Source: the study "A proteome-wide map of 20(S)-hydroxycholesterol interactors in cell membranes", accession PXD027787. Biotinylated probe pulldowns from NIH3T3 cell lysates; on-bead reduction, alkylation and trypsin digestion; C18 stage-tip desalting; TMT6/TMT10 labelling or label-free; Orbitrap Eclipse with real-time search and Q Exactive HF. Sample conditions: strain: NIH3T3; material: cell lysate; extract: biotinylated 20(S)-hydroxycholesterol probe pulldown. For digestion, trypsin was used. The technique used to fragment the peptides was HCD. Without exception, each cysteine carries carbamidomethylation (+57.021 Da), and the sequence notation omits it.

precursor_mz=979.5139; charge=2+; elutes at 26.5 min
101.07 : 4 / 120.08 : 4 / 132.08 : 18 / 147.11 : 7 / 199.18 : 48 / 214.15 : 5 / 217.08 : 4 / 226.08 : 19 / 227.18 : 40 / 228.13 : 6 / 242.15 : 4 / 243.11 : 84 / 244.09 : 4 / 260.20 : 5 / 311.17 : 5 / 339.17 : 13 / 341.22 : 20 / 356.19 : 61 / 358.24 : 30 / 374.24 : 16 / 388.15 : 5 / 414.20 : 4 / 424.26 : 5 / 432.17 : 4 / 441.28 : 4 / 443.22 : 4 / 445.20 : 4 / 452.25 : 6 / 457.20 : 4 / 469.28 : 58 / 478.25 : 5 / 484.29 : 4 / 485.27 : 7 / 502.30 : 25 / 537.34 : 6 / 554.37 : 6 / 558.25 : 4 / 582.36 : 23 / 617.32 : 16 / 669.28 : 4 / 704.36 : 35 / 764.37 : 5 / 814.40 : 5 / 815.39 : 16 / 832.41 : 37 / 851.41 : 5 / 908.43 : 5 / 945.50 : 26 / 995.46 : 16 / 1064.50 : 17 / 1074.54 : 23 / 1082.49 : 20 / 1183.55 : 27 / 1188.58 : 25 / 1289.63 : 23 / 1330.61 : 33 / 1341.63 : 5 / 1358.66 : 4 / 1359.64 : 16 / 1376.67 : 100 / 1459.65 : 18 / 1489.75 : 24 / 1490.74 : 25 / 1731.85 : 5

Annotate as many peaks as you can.
* 147.11 = y1+ +K
* 260.20 = y2+ +L
* 374.24 = y3+ +N
* 502.30 = y4+ +Q
* 617.32 = y5+ +D
* 704.36 = y6+ +S
* 832.41 = y7+ +Q
* 945.50 = y8+ +I
* 1074.54 = y9+ +E
* 1188.58 = y10+ +N
* 1289.63 = y11+ +T
* 1376.67 = y12+ +S
* 1489.75 = y13+ +I
* 1731.85 = y15+ +NQ
* 227.18 = b2+ +II
* 341.22 = b3+ +N
* 469.28 = b4+ +Q
* 582.36 = b5+ +I
* 484.29 = y4-H2O+
* 485.27 = y4-NH3+
* 814.40 = y7-H2O+
* 815.39 = y7-NH3+
* 1358.66 = y12-H2O+
* 1359.64 = y12-NH3+
* 452.25 = b4-NH3+
* 199.18 = a2+
* 441.28 = a4+
* 554.37 = a5+
* 214.15 = int. QI-CO
* 226.08 = int. NE-H2O
* 228.13 = int. IN
* 242.15 = int. QI
* 243.11 = int. NQ
* 244.09 = int. NE
* 356.19 = int. INQ
* 432.17 = int. STNE
* 443.22 = int. NQIS
* 101.07 = Imm-Q
* 1490.74 = y13+ isotope

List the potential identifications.
IINQISTNEIQSDQNLK
Conf.: 99%